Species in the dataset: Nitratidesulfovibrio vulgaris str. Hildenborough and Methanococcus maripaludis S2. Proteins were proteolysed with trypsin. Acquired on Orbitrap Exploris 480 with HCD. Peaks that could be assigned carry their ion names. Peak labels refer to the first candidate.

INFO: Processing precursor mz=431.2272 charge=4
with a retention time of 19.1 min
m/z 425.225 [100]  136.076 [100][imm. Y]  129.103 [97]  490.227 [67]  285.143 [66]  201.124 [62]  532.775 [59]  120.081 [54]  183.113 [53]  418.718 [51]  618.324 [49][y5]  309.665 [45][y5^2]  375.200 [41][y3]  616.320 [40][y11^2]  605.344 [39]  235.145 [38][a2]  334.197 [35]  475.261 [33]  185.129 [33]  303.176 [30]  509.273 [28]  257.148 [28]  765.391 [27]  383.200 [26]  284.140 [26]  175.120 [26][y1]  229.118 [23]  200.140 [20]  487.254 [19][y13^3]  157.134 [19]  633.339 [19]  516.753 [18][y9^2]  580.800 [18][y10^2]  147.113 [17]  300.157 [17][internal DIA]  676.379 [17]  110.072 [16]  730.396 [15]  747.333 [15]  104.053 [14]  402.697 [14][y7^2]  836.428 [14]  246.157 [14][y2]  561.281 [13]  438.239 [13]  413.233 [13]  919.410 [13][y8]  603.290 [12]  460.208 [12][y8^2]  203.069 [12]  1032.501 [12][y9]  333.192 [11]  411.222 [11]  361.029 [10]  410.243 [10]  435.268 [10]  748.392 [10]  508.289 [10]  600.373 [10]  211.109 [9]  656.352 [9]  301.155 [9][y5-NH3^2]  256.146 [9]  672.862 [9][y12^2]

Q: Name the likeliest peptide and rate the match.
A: YVDIAKLDADDKEAR - confident

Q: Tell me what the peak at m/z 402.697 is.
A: Assignment for m/z 402.697: y7^2, i.e. the last 7 residues (ADDKEAR), charge 2+.